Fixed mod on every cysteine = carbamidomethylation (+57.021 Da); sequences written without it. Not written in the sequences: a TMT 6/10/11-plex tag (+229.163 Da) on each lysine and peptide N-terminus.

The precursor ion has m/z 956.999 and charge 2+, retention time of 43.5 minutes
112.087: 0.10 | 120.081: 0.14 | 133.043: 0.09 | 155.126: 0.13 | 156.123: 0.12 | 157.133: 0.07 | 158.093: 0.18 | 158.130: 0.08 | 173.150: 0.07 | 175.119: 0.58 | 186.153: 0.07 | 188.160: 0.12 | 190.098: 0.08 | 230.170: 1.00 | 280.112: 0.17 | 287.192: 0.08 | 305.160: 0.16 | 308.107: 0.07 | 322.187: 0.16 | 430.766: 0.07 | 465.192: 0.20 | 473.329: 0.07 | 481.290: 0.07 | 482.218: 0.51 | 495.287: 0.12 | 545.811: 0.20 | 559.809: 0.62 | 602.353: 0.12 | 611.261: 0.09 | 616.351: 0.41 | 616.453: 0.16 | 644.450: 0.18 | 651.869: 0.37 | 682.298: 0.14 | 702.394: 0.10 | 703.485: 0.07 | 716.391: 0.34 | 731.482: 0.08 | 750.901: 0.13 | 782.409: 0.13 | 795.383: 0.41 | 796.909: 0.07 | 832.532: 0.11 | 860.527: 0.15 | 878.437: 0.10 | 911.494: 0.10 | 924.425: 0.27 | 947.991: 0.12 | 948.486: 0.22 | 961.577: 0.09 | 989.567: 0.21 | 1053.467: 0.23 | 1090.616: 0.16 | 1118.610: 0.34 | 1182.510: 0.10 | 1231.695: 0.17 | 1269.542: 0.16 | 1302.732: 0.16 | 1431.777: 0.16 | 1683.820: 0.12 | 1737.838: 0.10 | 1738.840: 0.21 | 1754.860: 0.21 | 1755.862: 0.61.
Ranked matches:
1. GKSEEELAECFR: secure, 99%
PTMs: only the fixed ones
Formula: C76[13C]8H135N19[15N]2O27S
Theoretical neutral mass: 1911.9766 Da
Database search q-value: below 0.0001
Taxon: Mus musculus
Precursor neutral mass: 1911.983 Da
Fragment assignments: 230.170 whole tag, 559.809 b6++, 175.119 y1, 482.218 y3, 616.351 b7++, 795.383 y6, 651.869 b8++, 1118.610 b6, 716.391 b9++, 924.425 y7, 1053.467 y8, 948.486 precursor-NH3++, 989.567 b5, 465.192 y3-NH3, 158.093 y1-NH3, 644.450 b2, 1231.695 b7, 280.112 int(CF-CO), 1269.542 y10, 1431.777 b9, 305.160 y2-NH3, 1302.732 b8, 1090.616 a6, 322.187 y2, 616.453 a2, 860.527 b4, 120.081 imm F, 682.298 y5, 947.991 precursor-H2O++, 832.532 a4, 1182.510 y9, 112.087 imm R-NH3, 611.261 y4, 133.043 imm C(cam), 961.577 a5, 287.192 b1, 731.482 b3, 308.107 int(CF), 703.485 a3

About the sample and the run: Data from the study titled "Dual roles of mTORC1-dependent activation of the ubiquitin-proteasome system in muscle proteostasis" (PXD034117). The sample is from Mus musculus. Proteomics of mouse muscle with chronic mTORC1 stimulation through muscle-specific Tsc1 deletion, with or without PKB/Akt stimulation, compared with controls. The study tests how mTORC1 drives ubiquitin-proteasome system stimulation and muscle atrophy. Sample conditions: material: skeletal muscle. Proteins were subjected to digestion with trypsin. Acquisition was done on Q Exactive HF.